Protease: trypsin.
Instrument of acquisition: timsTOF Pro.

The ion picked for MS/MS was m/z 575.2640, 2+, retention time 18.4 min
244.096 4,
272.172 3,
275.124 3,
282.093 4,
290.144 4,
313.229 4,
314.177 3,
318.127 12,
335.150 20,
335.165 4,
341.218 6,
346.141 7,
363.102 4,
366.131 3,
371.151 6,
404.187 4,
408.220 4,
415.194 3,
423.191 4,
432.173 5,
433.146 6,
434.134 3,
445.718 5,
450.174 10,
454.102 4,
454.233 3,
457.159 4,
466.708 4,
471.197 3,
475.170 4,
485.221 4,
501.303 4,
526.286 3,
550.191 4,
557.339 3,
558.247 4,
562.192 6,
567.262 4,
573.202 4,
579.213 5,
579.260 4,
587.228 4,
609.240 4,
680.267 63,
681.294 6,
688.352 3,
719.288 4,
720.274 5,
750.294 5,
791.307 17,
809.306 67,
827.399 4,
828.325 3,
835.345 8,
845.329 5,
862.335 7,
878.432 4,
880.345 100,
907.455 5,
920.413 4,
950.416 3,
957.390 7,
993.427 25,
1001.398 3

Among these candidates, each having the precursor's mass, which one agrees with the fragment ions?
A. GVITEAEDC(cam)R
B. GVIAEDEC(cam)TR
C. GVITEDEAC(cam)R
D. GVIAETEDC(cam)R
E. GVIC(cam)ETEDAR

D, that is, GVIAETEDC(cam)R.

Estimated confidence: 99%
Assignments: 335.15 -> y2, 450.17 -> y3, 579.21 -> y4, 680.27 -> y5, 809.31 -> y6, 880.35 -> y7, 993.43 -> y8, 341.22 -> b4, 318.13 -> y2-NH3, 433.15 -> y3-NH3, 562.19 -> y4-NH3, 791.31 -> y6-H2O, 862.34 -> y7-H2O, 957.39 -> b9-H2O